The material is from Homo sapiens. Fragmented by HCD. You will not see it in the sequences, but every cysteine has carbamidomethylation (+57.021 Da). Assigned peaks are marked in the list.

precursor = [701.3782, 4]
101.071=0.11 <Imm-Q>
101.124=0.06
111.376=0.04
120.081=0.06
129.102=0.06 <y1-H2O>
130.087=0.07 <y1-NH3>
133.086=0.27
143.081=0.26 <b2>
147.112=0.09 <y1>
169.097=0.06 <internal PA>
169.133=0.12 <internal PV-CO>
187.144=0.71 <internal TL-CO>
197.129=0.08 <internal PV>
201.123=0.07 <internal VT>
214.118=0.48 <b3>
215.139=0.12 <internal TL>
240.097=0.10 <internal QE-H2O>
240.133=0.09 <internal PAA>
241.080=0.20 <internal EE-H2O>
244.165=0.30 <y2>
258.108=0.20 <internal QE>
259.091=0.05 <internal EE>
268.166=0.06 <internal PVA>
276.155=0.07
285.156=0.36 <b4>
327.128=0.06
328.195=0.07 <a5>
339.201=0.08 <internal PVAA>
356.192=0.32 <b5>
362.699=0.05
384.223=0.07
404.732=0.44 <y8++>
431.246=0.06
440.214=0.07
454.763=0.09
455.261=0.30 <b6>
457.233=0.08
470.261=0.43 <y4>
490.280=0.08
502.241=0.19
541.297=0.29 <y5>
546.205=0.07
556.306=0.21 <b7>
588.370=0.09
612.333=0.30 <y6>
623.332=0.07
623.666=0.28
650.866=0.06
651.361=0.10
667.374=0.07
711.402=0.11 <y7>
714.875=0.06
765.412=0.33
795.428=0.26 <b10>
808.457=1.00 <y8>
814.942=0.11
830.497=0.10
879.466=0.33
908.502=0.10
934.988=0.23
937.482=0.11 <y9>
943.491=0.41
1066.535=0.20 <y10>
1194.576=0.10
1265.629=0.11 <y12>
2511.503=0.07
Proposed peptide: AAAAAVTPAAIAAATTTLAQEEPVAAPEPK (confident, 99%)
Mods: none
Elemental formula: C123H204N32O42
Calculated monoisotopic mass: 2801.4811 Da
Precursor error: +0.9 ppm
Explained intensity: 67%
Backbone bonds with an ion: 17 of 29
Protein's organism: Homo sapiens
Precursor neutral mass: 2801.484 Da